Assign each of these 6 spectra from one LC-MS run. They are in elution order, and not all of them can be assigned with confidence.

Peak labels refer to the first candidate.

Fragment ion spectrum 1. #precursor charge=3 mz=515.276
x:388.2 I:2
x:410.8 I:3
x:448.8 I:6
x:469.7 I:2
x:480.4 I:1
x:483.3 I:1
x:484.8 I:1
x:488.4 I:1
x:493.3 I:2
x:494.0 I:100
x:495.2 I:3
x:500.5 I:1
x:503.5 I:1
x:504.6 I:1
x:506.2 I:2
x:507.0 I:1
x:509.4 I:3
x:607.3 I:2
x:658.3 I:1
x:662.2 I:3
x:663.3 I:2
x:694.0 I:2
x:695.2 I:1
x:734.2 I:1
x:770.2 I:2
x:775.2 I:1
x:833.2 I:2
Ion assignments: no assignments
Best hit: unidentified

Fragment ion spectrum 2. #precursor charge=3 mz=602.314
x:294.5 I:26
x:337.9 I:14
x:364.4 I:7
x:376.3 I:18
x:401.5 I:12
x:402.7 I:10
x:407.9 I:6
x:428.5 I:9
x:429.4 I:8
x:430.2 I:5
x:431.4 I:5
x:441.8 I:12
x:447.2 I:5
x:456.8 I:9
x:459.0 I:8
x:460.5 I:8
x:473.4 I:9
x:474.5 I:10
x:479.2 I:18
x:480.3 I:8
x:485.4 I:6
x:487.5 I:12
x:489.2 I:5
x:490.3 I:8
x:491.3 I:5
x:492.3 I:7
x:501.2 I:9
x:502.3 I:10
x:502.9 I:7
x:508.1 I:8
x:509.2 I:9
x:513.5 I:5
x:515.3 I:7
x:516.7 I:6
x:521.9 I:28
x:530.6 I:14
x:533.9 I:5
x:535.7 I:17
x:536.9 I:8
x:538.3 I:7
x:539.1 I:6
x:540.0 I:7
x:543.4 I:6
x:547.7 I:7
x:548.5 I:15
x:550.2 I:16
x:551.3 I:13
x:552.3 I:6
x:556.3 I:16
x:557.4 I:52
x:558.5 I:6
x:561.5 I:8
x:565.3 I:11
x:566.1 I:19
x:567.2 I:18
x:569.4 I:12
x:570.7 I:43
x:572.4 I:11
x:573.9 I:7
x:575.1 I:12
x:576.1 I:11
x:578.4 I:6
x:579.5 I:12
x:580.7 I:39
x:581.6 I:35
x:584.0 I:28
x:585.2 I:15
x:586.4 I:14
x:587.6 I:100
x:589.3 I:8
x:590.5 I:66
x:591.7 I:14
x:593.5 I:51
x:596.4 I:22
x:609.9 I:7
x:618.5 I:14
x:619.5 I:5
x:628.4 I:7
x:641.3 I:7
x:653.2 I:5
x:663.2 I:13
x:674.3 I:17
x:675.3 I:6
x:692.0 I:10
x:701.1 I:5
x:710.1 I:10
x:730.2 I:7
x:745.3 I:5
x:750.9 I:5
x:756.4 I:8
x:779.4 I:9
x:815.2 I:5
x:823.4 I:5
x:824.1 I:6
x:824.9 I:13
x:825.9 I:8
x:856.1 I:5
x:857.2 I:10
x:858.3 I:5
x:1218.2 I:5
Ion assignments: 376.3 [y1], 490.3 [y2], 587.6 [y3], 294.5 [y3++], 674.3 [y4], 337.9 [y4++], 431.4 [b2], 641.3 [b4], 756.4 [b5], 459.0 [b6++], 487.5 [b7++], 609.9 [b10++], 473.4 [y2-NH3], 569.4 [y3-H2O], 521.9 [b8-H2O++], 557.4 [b9-H2O++], 596.4 [p-H2O+++], 675.3 [y4 isotope]
Best hit: [+229.1629]-NSPLDC[+57.0215]GSASPNK[+229.1629] (0.95)

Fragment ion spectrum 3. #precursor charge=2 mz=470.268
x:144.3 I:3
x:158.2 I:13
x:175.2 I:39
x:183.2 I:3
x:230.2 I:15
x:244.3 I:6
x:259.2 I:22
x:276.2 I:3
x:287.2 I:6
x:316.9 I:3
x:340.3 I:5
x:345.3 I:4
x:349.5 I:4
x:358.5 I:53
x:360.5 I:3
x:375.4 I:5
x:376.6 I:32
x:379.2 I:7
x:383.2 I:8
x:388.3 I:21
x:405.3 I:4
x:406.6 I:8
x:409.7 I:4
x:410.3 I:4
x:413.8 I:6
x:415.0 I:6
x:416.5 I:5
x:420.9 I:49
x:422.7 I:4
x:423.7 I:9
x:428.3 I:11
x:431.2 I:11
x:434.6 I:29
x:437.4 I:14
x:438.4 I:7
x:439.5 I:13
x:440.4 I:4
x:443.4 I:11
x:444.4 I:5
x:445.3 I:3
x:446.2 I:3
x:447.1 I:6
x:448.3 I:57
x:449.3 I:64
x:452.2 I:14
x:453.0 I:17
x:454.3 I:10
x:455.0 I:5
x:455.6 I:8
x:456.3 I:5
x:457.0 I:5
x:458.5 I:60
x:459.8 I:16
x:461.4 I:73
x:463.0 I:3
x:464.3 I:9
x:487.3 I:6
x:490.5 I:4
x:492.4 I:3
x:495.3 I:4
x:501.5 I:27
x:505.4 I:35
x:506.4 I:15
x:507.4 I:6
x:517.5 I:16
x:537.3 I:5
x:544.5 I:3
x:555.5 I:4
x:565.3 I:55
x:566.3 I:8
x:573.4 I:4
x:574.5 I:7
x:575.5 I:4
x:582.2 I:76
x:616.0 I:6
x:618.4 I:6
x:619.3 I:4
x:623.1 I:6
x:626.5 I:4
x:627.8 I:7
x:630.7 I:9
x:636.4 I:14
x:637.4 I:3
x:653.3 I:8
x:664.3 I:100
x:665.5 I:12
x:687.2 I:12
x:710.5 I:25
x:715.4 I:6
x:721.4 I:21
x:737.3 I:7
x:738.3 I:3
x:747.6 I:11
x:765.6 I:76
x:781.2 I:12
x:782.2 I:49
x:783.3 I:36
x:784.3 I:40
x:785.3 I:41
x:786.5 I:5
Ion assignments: no assignments
Best hit: unknown

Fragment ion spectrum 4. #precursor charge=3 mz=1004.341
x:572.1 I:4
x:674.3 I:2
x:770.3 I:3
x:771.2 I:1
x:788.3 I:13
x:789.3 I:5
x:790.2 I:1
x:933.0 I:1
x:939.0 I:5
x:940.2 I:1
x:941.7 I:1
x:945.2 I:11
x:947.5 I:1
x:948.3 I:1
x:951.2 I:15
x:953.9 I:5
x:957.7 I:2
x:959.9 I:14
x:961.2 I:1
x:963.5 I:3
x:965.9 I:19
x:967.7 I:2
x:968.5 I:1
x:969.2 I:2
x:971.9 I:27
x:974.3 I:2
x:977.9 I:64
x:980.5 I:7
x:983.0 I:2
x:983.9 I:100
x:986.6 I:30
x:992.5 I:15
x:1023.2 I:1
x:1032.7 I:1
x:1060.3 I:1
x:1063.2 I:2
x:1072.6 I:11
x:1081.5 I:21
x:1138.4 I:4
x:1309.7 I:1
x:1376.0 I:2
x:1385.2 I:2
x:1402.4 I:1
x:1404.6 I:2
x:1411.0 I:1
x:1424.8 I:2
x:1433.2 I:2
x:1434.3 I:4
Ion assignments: no assignments
Best hit: not identified

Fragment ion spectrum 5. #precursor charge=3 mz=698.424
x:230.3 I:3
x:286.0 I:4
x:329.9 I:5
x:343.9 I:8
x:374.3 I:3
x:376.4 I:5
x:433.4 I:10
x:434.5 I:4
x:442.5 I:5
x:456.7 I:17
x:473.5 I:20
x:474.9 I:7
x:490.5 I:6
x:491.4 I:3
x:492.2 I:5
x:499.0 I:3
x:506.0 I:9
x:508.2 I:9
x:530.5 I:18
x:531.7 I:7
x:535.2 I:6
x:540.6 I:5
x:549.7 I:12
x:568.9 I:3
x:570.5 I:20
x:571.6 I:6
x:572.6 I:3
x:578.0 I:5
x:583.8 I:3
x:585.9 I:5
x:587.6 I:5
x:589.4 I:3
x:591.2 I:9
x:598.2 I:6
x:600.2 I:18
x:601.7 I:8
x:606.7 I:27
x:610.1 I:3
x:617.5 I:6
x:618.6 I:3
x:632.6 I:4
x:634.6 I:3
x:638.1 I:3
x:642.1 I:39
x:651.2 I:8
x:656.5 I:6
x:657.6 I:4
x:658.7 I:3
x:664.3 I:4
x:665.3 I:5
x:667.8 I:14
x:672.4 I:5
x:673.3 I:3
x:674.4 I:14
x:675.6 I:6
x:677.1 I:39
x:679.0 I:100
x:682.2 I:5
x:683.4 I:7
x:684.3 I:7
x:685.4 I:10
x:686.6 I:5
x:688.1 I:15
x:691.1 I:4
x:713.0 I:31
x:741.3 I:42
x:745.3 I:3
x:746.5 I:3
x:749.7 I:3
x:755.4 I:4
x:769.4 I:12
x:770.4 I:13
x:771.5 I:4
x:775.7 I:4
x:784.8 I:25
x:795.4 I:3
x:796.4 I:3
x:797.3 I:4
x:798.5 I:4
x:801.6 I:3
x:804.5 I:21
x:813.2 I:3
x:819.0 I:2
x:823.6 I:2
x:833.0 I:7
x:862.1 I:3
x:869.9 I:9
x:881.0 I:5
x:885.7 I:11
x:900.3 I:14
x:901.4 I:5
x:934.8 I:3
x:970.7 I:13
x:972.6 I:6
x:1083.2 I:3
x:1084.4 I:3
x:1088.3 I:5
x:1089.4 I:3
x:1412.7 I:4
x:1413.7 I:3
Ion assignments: 376.4 [y1], 473.5 [y2], 570.5 [y3], 784.8 [y5], 600.2 [y7++], 798.5 [b5], 713.0 [b9++], 591.2 [y7-H2O++]
Best hit: [+42.0106]-ETAPK[+229.1629]PGK[+229.1629]DVPPK[+229.1629] (0.45); [+229.1629]-NLLVTSGK[+229.1629]DTMVK[+229.1629] (0.10)
The fragments do not clearly separate these candidates.

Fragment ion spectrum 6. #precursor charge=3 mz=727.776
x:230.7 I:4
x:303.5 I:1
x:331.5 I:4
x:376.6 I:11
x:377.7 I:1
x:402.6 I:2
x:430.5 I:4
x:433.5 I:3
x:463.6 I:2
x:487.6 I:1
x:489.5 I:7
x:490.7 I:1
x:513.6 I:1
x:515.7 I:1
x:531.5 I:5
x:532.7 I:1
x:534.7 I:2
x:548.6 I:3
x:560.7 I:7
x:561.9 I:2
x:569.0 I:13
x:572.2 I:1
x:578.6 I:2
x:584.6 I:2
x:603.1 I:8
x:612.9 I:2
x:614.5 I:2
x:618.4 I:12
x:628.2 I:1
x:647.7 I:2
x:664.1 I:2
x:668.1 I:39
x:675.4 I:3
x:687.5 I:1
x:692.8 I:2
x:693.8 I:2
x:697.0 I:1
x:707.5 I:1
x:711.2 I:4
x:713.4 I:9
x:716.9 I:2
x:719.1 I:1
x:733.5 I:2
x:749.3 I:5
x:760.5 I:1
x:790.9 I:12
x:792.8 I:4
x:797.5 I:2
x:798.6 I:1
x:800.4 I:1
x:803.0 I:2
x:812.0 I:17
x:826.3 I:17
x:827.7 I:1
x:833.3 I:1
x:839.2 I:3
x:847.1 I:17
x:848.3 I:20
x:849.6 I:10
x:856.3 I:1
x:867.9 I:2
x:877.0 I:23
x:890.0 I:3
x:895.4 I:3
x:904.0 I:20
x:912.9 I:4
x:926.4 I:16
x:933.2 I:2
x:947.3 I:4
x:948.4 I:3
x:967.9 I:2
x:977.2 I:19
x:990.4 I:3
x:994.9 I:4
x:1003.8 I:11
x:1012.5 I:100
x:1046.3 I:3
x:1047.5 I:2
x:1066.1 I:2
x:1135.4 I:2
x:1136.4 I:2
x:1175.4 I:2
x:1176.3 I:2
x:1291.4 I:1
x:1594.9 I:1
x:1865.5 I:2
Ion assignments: 376.6 [y1], 790.9 [y9++], 926.4 [y12++], 331.5 [b1], 668.1 [b10++], 904.0 [b12++], 584.6 [b4-H2O], 847.1 [b11++ or y10++], 377.7 [y1 isotope]
Best hit: [+229.1629]-TASIFRGNQMK[+229.1629]LK[+229.1629] (0.80)

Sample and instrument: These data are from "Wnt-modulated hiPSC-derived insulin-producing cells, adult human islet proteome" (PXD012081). Organism(s): Homo sapiens. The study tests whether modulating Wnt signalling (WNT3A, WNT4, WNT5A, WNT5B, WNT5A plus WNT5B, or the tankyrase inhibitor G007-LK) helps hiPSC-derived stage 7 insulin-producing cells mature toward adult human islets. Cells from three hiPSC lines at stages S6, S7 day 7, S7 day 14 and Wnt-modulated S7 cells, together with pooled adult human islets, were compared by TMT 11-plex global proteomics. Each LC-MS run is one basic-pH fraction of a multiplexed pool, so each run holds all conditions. Recorded for this sample: run type: fraction series; material: hiPSC-derived pancreatic endocrine cells and adult pancreatic islets (mixed in TMT pool); extract: basic pH reversed-phase peptide fraction. The peptides result from digestion with trypsin. Precursors were fragmented using CID; instrument: Orbitrap Fusion. Expect fragment mass errors of up to 0.5 m/z.